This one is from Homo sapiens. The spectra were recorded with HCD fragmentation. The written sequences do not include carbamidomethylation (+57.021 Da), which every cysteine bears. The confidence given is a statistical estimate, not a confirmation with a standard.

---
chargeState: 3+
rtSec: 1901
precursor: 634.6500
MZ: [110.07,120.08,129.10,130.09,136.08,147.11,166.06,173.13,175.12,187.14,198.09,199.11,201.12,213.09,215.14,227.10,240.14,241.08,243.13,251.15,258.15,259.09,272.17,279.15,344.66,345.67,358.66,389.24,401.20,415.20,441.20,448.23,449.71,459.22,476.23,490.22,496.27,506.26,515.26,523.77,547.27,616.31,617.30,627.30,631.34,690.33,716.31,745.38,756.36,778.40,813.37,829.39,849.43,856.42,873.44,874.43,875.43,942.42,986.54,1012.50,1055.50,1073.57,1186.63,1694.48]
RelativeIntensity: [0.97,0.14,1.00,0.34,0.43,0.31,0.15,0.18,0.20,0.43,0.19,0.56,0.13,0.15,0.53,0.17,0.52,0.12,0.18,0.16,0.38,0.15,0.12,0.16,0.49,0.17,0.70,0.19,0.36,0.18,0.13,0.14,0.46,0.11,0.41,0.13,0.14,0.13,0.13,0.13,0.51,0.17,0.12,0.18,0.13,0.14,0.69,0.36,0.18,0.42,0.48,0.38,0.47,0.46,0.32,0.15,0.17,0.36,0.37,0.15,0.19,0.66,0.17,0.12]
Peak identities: immonium H = 110.07, y1-H2O = 129.10, y1-NH3 = 130.09, y1 = 147.11, internal LS-CO = 173.13, a2 = 199.11, internal LS = 201.12, internal LE-CO = 215.14, b2 = 227.10, internal LE = 243.13, internal HL = 251.15, y2-H2O = 258.15, b6²⁺ = 358.66, y3 = 389.24, b7²⁺ = 415.20, b8-H2O²⁺ = 449.71, internal HTNH = 490.22, b9-H2O²⁺ = 506.26, b9²⁺ = 515.26, b11-H2O²⁺ = 627.30, y5 = 631.34, b6 = 716.31, y6 = 745.38, b7 = 829.39, y7-NH3 = 856.42, y7 = 873.44, y8 = 986.54, y9 = 1073.57
Sequences that fit:
1. PEHTNHLSLQNNQLEK, fairly confident
Mods: none; Formula: C80H128N26O28; Monoisotopic mass: 1900.9391 Da; Precursor mass error: -5.8 ppm; Matched intensity: 55%; Bonds covered: 9 of 15; Source protein: Podocan (PODN, Q7Z5L7); Location: 95-110; Taxon: Homo sapiens; Precursor neutral mass: 1900.928 Da